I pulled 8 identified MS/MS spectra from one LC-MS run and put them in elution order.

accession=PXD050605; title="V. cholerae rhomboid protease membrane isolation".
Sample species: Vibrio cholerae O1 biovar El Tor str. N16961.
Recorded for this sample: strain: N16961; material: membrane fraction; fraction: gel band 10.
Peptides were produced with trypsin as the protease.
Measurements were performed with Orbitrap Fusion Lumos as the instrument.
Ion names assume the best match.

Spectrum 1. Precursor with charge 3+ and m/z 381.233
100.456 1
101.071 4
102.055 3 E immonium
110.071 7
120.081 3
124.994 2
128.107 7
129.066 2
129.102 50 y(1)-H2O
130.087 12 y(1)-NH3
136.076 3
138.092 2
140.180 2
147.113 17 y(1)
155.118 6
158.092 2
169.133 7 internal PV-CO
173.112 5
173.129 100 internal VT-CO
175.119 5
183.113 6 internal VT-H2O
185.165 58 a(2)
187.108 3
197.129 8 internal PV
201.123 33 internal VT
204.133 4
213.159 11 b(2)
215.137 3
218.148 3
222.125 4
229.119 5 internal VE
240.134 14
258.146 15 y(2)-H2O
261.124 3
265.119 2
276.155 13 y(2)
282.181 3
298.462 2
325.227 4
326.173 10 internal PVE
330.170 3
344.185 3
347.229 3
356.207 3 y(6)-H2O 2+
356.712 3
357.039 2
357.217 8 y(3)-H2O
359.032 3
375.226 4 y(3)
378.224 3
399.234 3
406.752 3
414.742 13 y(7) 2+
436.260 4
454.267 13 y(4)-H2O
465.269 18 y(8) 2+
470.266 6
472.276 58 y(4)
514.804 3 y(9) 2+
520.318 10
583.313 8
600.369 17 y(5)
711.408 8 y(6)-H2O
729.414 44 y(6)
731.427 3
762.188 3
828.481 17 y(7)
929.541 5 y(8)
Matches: {"IVTVEKPVEK": "99%"}
Modified residues: none
Explained intensity: 78%
Order taken from the database: none

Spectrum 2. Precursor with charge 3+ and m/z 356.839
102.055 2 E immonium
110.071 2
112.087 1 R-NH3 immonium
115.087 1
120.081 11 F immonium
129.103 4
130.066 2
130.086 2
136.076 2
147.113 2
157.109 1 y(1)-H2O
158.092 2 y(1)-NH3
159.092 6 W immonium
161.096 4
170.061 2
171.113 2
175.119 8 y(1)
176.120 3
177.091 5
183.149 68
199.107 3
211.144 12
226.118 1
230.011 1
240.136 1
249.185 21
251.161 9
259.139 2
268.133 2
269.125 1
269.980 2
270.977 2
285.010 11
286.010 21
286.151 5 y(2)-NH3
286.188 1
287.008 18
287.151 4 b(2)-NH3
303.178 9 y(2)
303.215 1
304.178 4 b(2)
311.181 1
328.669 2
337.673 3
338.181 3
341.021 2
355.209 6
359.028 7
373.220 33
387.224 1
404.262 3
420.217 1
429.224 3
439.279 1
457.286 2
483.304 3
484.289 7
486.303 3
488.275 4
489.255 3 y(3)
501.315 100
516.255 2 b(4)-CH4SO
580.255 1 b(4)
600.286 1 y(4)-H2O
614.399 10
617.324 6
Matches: {"FRM[Oxidation]EWQR": "90%"}
Modified residues: oxidation on M3
Explained intensity: 13%
Order taken from the database: F1-R2, M3-E4

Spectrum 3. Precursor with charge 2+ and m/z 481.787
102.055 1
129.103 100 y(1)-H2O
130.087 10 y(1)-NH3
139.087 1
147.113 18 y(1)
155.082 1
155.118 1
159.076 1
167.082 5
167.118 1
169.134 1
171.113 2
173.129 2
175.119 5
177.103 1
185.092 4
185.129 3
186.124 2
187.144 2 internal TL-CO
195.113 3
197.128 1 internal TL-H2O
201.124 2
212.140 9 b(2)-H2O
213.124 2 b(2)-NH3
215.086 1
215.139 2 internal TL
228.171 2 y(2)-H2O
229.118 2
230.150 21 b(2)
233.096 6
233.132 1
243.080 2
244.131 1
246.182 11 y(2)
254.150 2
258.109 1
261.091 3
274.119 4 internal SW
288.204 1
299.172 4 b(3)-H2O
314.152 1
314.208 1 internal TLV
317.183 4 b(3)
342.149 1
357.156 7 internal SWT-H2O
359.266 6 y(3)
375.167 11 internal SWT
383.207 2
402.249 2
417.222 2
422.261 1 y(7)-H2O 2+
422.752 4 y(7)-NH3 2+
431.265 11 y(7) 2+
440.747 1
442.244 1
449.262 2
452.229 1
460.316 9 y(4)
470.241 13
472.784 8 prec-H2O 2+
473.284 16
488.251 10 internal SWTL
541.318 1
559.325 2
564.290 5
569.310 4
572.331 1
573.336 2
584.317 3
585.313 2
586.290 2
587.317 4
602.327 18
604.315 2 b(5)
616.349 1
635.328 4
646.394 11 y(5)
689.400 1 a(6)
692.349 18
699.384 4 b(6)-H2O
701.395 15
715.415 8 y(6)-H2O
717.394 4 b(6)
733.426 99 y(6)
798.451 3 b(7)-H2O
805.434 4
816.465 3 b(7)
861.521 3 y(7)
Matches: {"TKSWTLVK": "99%"}
Modified residues: none
Explained intensity: 68%
Order taken from the database: none
Further peaks fit a co-eluting peptide: EMVEANLR, charge 2, m/z 481.24; its peaks: 175.119 is y(1) | 261.091 is b(2) | 288.204 is y(2) | 402.249 is y(3) | 473.284 is y(4) | 602.327 is y(5) | 701.395 is y(6)

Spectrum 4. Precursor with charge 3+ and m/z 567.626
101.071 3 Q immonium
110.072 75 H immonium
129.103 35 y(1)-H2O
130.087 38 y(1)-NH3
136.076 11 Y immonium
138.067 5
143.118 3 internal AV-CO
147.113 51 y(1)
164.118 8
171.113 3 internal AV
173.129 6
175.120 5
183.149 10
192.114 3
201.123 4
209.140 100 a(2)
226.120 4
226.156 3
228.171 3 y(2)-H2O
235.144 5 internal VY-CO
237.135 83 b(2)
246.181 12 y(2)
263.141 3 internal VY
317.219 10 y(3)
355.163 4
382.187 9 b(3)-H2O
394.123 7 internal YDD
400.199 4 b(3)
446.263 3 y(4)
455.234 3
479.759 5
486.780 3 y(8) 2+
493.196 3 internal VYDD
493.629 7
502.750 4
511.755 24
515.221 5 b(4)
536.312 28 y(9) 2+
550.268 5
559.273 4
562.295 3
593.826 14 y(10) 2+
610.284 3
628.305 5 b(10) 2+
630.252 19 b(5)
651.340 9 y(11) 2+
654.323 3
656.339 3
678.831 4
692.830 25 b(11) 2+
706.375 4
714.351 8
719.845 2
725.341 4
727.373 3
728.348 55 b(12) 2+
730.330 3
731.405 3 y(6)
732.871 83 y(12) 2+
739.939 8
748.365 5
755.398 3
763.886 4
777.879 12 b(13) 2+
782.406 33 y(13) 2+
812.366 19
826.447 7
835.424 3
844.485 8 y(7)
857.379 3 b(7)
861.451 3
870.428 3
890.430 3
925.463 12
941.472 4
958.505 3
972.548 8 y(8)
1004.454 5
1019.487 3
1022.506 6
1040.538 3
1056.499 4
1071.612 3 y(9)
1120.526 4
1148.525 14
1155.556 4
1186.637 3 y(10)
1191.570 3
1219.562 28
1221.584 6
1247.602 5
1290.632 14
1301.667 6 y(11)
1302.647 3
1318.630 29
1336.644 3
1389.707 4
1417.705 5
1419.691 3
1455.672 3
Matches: {"HVYDDVQLREEAVK": "99%"}
Modified residues: none
Explained intensity: 68%
Order taken from the database: R9-E10

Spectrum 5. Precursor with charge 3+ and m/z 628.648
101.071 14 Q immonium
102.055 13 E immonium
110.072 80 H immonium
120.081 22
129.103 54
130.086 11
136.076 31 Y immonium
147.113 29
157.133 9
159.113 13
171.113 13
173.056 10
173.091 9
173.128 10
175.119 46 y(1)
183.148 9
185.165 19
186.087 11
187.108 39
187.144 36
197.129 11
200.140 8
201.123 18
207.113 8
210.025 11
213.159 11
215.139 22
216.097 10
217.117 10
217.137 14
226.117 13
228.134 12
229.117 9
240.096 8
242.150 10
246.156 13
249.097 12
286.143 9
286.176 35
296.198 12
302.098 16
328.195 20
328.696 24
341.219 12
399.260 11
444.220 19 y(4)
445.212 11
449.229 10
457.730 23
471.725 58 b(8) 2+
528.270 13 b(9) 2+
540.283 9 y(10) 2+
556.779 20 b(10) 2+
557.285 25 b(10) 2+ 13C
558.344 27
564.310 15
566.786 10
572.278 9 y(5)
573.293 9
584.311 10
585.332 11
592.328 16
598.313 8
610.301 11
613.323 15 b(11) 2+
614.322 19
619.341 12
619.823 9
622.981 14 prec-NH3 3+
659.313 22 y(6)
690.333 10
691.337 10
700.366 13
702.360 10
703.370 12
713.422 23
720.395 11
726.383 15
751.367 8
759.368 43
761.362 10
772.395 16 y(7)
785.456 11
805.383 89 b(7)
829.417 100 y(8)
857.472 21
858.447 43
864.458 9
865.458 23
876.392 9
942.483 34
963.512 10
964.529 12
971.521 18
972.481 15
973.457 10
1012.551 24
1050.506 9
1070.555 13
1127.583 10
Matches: {"RYAEVADHLGLSQPGDR": "99%"}
Modified residues: none
Explained intensity: 32%
Order taken from the database: R1-D7, P14-D16

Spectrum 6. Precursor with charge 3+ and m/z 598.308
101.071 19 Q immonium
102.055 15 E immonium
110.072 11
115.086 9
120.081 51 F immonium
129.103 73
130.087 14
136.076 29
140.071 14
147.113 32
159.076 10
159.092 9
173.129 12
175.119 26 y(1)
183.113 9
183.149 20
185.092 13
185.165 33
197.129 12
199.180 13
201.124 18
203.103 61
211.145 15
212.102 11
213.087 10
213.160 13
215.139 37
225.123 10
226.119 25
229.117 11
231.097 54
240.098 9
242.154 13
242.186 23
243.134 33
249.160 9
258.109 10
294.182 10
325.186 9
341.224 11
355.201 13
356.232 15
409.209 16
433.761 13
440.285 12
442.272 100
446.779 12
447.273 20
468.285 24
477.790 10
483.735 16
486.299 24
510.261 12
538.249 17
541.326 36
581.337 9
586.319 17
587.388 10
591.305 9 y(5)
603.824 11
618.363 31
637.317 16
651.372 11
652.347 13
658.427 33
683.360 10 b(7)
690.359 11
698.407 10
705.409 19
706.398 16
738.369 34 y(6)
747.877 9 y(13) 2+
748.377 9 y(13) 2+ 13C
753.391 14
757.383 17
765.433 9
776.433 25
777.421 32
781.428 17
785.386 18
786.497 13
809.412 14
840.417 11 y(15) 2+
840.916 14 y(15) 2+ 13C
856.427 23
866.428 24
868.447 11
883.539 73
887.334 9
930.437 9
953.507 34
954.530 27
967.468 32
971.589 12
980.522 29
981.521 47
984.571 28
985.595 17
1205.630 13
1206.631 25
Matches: {"LGQELAADKEFSSLER": "90%"}
Modified residues: none
Explained intensity: 10%
Order taken from the database: G2-Q3, E4-A7, D8-E10, S12-E15

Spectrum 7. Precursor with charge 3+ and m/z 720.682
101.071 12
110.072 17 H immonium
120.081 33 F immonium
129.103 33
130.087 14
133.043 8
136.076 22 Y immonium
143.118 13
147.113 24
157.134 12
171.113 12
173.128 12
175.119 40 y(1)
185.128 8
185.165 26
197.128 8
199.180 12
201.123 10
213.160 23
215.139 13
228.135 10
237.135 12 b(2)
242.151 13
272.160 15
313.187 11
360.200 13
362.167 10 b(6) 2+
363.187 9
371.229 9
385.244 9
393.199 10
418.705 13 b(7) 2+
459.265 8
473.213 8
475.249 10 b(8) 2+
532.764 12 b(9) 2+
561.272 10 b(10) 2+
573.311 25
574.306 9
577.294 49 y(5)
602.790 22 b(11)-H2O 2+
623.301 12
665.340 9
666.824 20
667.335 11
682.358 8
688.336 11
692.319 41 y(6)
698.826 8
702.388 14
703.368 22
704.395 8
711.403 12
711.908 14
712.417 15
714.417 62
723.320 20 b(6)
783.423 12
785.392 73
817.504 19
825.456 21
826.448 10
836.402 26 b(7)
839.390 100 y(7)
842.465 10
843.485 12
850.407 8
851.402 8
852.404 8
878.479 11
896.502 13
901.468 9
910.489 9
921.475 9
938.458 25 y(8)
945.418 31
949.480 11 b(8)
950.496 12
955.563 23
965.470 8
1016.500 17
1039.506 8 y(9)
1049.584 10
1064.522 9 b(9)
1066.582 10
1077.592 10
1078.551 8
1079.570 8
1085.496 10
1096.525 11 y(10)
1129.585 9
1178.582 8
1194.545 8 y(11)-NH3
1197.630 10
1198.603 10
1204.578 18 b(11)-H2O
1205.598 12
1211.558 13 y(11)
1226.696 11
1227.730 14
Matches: {"VHYHGELLDGTVFDSSVER": "99%"}
Modified residues: none
Explained intensity: 34%
Order taken from the database: V1-H2, Y3-E6, S15-E18

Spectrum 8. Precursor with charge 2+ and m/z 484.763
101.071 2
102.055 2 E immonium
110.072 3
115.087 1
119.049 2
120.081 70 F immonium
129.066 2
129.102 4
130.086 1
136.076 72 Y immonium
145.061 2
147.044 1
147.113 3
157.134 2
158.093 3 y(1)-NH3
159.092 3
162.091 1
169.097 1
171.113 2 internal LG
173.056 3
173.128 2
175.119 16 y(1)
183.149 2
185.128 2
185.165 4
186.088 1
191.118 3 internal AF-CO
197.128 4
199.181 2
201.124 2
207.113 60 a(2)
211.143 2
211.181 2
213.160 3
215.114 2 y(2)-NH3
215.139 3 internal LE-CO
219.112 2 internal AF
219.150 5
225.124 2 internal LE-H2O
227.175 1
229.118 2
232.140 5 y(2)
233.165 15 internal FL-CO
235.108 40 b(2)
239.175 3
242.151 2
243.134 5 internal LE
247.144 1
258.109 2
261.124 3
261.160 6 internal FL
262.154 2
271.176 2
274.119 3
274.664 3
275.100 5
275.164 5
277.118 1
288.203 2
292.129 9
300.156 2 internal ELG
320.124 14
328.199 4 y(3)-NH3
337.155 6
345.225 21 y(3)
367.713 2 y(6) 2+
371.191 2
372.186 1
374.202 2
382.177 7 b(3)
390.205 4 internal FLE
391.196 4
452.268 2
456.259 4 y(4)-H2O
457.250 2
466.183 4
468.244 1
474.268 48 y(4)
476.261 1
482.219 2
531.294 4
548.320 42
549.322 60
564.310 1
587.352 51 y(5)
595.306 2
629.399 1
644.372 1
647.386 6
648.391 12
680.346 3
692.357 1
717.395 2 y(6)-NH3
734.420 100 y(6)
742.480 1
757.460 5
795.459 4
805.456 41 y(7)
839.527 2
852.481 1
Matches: {"YAFLELGR": "99%"}
Modified residues: none
Explained intensity: 67%
Order taken from the database: none